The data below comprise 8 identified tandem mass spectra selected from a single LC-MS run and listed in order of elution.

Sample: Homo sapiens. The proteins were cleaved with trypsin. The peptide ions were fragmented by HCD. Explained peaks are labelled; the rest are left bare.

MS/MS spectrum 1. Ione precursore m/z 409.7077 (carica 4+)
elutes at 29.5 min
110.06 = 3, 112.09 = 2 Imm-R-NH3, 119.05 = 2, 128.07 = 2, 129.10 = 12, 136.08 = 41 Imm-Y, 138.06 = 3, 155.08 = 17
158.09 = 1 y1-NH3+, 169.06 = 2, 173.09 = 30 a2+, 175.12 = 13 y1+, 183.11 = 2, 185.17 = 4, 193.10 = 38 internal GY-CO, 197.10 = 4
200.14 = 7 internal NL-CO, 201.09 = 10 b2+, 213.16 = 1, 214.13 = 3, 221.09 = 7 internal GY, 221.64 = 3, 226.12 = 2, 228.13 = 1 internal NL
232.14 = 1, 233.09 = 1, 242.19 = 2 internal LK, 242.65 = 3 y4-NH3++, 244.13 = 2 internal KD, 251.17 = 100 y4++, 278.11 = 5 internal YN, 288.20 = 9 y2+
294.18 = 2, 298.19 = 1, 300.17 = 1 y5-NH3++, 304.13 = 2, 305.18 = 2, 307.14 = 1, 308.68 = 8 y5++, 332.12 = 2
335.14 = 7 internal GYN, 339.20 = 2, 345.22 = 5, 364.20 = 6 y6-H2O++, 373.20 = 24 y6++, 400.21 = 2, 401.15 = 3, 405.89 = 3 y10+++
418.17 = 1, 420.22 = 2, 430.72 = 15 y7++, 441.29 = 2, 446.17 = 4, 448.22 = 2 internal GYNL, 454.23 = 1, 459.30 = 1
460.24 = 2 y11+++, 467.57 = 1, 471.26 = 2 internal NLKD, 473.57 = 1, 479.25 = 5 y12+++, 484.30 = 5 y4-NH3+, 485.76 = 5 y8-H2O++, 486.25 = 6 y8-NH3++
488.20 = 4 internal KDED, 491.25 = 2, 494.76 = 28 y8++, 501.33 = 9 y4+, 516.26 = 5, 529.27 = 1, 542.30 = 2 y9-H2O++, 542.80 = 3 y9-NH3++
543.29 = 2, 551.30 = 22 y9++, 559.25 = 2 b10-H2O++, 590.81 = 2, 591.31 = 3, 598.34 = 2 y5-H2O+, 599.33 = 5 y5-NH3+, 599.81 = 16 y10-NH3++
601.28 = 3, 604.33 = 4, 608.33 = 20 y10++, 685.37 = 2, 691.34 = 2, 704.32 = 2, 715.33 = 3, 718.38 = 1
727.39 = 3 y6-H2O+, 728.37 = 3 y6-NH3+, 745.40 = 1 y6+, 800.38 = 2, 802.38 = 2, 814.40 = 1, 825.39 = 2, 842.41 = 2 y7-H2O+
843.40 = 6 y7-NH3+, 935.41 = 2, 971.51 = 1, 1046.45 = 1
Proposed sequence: AEGYNLKDEDGRLR
Est. probability: 99%
Next best: none close

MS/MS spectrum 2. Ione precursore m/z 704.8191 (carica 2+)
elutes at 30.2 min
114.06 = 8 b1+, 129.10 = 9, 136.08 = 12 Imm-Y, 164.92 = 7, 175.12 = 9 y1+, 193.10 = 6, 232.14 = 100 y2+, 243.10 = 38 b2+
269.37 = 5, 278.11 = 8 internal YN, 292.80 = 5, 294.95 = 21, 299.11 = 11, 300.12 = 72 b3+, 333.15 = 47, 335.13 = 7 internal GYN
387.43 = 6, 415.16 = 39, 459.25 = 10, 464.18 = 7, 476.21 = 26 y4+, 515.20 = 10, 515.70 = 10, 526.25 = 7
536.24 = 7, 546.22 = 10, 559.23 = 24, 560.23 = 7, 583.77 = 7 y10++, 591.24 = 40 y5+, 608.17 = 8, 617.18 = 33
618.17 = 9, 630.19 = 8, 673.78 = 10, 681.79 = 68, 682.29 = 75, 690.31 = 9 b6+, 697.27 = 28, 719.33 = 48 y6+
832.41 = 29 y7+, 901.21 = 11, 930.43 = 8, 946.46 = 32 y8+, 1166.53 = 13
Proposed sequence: [Acetyl]-AEGYNLKDEDGR
Est. probability: 99%
Next best: none close

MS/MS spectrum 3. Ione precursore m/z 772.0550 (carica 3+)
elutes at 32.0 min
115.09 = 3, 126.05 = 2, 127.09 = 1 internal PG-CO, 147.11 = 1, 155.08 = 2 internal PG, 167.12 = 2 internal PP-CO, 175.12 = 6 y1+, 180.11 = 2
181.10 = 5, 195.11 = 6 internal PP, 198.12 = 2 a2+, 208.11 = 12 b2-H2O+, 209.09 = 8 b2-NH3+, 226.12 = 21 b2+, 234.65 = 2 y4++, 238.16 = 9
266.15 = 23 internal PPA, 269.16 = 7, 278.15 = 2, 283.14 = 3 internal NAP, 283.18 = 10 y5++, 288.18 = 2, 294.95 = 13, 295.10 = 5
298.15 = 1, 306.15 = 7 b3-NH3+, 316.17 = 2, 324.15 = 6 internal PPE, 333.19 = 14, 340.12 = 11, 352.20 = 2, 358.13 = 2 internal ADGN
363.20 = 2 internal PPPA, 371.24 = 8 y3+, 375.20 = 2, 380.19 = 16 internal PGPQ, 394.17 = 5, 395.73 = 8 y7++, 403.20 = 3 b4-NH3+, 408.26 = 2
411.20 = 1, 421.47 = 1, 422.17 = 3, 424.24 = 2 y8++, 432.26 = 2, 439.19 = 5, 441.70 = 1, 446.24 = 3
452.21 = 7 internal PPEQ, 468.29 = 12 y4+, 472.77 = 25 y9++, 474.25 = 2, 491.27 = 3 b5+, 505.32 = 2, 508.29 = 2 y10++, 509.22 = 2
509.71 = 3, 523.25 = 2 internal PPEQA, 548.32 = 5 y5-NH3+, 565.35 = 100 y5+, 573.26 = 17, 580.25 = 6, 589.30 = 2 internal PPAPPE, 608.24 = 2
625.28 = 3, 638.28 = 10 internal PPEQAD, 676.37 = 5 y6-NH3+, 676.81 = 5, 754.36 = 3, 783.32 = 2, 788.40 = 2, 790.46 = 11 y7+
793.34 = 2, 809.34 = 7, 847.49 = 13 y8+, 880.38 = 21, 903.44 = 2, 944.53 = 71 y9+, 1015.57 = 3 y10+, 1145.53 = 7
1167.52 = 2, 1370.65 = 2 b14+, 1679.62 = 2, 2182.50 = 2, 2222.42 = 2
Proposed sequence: QPPPAPPEQADGNAPGPQPPPVR
Est. probability: 90%
Next best: none close

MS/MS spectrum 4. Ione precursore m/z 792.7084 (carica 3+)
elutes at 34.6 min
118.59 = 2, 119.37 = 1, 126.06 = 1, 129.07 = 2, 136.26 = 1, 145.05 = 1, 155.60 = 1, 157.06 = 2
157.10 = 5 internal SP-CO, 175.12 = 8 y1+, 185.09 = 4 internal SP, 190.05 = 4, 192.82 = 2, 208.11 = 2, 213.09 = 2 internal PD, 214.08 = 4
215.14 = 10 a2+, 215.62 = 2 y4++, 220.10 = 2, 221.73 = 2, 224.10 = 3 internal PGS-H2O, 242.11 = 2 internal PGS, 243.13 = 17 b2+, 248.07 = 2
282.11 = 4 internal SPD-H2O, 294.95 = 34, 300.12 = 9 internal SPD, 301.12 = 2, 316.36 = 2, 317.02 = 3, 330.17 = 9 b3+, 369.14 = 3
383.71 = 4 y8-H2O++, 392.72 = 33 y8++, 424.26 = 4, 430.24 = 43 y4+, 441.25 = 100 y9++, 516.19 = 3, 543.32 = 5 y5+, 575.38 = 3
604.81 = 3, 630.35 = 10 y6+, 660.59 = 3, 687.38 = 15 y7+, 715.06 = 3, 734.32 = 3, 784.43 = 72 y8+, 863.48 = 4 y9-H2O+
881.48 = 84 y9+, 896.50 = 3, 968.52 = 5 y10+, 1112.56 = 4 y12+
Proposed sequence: IESPDSSSSSLSSGSSPPGSLPSAR
Est. probability: 90%
Next best: none close

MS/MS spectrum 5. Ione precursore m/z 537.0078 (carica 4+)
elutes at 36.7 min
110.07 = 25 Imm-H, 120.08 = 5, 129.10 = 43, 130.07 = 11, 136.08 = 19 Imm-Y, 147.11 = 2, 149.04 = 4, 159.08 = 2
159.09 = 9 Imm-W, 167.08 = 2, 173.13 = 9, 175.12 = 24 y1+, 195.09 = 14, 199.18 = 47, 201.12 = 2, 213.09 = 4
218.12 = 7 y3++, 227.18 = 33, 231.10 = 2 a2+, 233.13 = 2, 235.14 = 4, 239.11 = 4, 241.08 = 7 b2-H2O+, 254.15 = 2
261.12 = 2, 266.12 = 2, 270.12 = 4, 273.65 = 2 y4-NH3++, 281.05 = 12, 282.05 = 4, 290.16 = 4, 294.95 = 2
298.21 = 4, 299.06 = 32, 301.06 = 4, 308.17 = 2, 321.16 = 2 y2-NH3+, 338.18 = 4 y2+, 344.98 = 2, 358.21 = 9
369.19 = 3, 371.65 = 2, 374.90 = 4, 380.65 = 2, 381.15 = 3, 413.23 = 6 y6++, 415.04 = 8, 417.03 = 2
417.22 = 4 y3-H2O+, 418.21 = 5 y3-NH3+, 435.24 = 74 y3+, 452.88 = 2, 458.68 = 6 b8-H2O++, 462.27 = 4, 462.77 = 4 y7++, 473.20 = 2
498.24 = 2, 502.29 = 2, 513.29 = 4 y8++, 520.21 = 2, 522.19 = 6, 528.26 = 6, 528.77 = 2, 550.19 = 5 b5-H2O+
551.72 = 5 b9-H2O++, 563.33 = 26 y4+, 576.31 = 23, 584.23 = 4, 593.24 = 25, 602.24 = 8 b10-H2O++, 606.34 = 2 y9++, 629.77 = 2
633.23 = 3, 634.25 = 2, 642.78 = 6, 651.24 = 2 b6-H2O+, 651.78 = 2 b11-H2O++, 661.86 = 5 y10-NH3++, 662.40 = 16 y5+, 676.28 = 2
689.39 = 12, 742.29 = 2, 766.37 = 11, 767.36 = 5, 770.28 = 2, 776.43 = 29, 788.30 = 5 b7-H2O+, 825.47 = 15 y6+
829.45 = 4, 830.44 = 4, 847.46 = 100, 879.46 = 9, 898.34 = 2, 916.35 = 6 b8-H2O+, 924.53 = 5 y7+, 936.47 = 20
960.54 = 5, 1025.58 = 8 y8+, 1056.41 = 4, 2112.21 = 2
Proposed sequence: EEDGHTHQWTVYVKPYR
Est. probability: 99%
Next best: none close

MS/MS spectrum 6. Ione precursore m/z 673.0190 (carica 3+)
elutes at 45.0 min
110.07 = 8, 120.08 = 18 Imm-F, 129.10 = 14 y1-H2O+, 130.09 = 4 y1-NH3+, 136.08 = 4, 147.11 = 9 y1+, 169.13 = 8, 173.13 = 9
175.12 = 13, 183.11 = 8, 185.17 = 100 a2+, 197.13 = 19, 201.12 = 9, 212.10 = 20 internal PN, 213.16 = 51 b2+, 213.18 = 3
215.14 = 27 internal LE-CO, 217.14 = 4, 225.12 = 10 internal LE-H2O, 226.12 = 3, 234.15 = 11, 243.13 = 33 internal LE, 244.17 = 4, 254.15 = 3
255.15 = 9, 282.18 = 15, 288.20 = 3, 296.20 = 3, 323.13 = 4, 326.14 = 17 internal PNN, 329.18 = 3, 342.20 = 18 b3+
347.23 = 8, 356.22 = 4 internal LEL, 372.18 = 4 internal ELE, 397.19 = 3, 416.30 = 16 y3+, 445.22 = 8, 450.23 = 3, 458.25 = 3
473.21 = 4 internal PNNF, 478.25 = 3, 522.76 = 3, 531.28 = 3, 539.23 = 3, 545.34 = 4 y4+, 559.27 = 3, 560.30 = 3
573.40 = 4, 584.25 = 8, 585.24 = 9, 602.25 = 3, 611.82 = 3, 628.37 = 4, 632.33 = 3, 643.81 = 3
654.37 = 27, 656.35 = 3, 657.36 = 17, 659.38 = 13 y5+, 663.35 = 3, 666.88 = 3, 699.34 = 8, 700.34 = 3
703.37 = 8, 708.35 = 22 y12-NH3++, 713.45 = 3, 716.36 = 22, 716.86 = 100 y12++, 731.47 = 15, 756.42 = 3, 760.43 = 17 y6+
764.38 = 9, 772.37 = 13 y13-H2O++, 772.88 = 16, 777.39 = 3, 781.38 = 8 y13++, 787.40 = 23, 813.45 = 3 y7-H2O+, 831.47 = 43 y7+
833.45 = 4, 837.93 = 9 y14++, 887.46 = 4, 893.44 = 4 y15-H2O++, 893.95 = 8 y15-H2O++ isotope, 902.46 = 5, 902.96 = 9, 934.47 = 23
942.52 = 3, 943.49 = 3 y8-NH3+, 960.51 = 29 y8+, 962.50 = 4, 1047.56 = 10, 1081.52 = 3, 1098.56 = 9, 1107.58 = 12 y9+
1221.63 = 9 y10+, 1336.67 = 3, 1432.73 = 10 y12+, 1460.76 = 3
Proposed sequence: VLELEPNNFEATNELRK via the M+1 peak
Est. probability: 90%
Next best: none close

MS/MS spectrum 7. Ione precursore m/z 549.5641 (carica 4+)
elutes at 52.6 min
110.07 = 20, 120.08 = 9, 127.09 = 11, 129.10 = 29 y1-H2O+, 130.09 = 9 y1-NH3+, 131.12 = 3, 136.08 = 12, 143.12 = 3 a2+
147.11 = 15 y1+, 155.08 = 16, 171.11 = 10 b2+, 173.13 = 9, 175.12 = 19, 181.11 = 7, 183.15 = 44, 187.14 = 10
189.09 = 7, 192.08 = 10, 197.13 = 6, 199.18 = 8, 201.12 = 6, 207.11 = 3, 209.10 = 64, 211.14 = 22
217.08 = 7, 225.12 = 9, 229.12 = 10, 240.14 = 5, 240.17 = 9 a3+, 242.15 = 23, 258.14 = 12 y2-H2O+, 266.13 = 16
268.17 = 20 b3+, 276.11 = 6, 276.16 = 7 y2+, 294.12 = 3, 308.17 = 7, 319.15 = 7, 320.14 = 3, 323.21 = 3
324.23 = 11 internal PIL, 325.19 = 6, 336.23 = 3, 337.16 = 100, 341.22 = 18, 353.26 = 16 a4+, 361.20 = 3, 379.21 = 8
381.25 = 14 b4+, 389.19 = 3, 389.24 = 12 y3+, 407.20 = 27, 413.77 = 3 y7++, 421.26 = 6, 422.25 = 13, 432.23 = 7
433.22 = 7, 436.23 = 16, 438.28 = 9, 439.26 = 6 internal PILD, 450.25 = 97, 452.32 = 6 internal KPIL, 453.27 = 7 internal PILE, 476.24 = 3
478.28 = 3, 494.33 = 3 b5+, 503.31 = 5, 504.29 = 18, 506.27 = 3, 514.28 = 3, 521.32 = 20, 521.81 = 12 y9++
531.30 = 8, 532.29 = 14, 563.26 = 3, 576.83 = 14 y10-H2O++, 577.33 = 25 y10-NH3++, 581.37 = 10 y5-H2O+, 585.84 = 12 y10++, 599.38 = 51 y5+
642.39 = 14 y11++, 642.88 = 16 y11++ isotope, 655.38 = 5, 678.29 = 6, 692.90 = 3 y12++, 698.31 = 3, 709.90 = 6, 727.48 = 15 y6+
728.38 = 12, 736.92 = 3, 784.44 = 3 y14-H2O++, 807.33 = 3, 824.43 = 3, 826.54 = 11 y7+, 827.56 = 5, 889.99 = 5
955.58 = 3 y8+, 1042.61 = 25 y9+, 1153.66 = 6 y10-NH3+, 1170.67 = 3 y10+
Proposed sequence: IGPILDNSTLQSEVKPILEK via the M+1 peak
Est. probability: 90%
Next best: none close

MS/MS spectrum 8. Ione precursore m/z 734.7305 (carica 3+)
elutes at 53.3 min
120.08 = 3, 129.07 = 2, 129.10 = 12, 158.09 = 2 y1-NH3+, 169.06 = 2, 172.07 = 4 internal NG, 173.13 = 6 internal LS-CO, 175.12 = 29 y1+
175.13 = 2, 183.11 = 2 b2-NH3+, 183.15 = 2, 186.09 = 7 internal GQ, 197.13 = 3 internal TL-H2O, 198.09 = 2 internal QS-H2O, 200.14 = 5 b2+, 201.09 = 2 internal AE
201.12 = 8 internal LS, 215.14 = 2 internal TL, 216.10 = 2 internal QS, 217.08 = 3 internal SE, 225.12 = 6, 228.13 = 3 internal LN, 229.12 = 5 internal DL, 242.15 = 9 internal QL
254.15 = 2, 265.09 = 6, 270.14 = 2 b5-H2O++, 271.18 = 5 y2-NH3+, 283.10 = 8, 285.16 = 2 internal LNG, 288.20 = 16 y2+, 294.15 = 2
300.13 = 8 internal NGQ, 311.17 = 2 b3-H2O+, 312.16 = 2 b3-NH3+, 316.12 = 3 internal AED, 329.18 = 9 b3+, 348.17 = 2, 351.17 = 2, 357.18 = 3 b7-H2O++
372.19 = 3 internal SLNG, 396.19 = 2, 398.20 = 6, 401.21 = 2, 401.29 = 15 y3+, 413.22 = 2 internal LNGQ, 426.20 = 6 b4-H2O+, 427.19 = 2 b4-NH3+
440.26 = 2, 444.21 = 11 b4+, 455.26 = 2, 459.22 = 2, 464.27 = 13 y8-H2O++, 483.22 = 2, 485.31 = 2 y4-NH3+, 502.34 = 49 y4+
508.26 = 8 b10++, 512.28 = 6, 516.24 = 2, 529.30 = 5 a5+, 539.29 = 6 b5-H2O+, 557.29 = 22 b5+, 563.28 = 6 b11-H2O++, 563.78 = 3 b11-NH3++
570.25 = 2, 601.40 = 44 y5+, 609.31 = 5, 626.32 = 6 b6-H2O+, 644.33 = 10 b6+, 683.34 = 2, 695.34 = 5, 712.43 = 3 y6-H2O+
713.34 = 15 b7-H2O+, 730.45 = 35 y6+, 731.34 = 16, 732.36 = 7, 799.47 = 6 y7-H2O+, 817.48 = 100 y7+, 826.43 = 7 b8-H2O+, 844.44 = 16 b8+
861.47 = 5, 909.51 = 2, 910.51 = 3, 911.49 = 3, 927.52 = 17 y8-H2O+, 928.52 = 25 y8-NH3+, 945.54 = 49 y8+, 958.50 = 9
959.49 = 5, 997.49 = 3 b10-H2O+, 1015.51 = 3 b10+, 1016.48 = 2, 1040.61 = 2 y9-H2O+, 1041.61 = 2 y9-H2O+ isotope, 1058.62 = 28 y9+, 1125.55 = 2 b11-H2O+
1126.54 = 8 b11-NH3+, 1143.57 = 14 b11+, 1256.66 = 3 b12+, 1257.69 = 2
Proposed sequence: KAEDLSSLNGQLQSEVTLLR via the M+1 peak
Est. probability: 90%
Next best: none close